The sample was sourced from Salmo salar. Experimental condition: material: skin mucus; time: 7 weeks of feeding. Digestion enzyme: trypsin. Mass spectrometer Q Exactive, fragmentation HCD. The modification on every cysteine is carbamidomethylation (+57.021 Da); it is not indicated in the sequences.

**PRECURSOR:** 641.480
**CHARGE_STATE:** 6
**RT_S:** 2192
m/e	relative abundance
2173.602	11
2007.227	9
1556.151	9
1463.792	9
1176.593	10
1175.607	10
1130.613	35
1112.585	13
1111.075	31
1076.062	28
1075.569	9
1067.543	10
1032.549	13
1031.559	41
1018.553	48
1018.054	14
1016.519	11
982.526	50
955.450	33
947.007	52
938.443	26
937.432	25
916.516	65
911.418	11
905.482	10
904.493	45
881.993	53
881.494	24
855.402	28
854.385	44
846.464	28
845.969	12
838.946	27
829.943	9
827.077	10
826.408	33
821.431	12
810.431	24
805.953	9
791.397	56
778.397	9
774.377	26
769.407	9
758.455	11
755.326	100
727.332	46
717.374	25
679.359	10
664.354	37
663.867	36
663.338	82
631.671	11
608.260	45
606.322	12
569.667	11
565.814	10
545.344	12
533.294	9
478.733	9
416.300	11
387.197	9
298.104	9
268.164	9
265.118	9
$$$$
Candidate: SRCFGFVTYSSGEEADAAM[Oxidation]AARPHVVDGTNVELKR
Probability correct: 0.90
Other contenders: none
Modified residues: oxidation on M19; Molecular formula: C163H255N49O55S2; Matched intensity: 35%; Bond coverage: 13 of 34; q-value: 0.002
Ion assignments:
mz,ion
416.30,y3
545.34,y4
565.81,y10²⁺
608.26,b5
755.33,b6
758.46,y6
826.41,a7
845.97,y15²⁺
854.39,b7
881.49,y16²⁺
916.52,y8
937.43,b8-H2O
938.44,b26³⁺
955.45,b8
1031.56,y9
1112.59,y10-H2O
1130.61,y10
1463.79,y13